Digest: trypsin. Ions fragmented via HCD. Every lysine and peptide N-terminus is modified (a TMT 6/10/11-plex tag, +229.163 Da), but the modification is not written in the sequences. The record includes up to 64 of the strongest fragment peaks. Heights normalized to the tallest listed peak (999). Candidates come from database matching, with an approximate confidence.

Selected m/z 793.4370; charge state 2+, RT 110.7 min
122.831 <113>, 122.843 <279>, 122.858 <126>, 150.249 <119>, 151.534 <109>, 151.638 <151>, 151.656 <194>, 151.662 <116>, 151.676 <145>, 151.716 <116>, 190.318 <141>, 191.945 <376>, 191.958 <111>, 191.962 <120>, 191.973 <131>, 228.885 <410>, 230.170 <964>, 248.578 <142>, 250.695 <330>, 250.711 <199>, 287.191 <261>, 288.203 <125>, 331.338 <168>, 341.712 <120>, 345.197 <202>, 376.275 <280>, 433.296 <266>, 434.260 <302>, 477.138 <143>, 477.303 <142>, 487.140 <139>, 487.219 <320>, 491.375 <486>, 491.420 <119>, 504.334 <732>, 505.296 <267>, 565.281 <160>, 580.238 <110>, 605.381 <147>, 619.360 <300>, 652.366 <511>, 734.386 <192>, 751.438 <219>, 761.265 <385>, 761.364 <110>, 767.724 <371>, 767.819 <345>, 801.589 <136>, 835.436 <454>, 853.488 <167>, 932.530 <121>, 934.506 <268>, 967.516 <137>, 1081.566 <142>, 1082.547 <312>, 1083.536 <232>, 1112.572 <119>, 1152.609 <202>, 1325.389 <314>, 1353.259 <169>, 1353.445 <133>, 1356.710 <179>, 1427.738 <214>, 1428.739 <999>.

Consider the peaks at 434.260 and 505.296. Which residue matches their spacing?
Delta = 71.036; match: alanine (A) (residue mass 71.037).

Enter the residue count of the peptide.
Peptide length = 11 residues.

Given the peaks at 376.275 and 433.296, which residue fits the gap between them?
The gap comes to 57.021. The residue that fits is glycine (G), residue mass 57.021.

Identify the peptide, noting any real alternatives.
GFAFVTDDAGK (very strong, 99%)

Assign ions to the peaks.
| m/z | ion |
|---|---|
| 230.170 | intact tag |
| 504.334 | y3 |
| 652.366 | b4 |
| 835.436 | y6 |
| 1082.547 | b8 |
| 434.260 | b2 |
| 619.360 | y4 |
| 376.275 | y1 |
| 934.506 | y7 |
| 505.296 | b3 |
| 433.296 | y2 |
| 287.191 | b1 |
| 751.438 | b5 |
| 1152.609 | y9 |
| 734.386 | y5 |
| 477.303 | a3 |
| 1081.566 | y8 |
| 967.516 | b7 |

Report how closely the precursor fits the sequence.
We calculate m/z 793.4350, so the error is +2.6 ppm.

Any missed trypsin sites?
Missed sites: 0.

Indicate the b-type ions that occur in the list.
b1, b2, b3, b4, b5, b7 and b8.

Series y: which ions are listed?
y1, y2, y3, y4, y5, y6, y7, y8 and y9.